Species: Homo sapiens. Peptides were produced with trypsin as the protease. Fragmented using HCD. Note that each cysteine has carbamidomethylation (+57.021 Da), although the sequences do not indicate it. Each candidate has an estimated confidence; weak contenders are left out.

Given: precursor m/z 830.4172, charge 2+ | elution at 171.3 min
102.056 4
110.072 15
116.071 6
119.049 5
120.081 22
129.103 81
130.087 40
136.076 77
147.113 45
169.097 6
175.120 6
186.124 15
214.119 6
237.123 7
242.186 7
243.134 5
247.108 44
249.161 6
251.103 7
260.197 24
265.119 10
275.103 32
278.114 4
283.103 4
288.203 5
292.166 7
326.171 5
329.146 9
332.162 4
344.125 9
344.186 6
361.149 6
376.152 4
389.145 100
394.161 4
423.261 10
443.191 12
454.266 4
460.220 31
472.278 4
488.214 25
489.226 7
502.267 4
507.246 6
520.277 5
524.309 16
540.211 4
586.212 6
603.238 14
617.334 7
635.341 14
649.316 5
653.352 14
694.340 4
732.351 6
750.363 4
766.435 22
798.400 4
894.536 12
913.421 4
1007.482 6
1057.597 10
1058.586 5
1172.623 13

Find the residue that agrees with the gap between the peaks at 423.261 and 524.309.
The gap is 101.048, which matches threonine (T), residue mass 101.048.

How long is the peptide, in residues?
A total of 13 residues.

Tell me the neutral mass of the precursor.
By the relation M = (m/z − 1.00728) × 2, M is 1658.820 Da.

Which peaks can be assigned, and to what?
| m/z | ion |
|---|---|
| 147.113 | y1+ +K |
| 260.197 | y2+ +L |
| 423.261 | y3+ +Y |
| 524.309 | y4+ +T |
| 653.352 | y5+ +E |
| 766.435 | y6+ +L |
| 894.536 | y7+ +K |
| 1057.597 | y8+ +Y |
| 1172.623 | y9+ +D |
| 275.103 | b2+ +(-17.03)-QY |
| 389.145 | b3+ +N |
| 488.214 | b4+ +V |
| 603.238 | b5+ +D |
| 1007.482 | b8+ +YKL |
| 129.103 | y1-H2O+ |
| 130.087 | y1-NH3+ |
| 242.186 | y2-H2O+ |
| 635.341 | y5-H2O+ |
| 586.212 | b5-NH3+ |
| 247.108 | a2+ |
| 361.149 | a3+ |
| 460.220 | a4+ |
| 186.124 | internal-NV-CO |
| 214.119 | internal-NV |
| 237.123 | internal-TY-CO |
| 243.134 | internal-LE |
| 265.119 | internal-TY |
| 278.114 | internal-YN |
| 292.166 | internal-YK |
| 329.146 | internal-NVD |
| 376.152 | internal-ETY-H2O |
| 394.161 | internal-ETY |
| 472.278 | internal-KLET |
| 507.246 | internal-LETY |
| 520.277 | internal-DYKL |
| 102.056 | imm E |
| 136.076 | imm Y |

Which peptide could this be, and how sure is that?
(-17.03)-QYNVDYKLETYLK
How sure: 99%
Alternatives: none found

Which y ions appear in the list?
y1, y2, y3, y4, y5, y6, y7, y8 and y9.

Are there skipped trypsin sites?
1, on the C-terminal side of K7.

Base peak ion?
Identity of m/z 389.145: b3+ - the first 3 residues (QYN), charge 1+.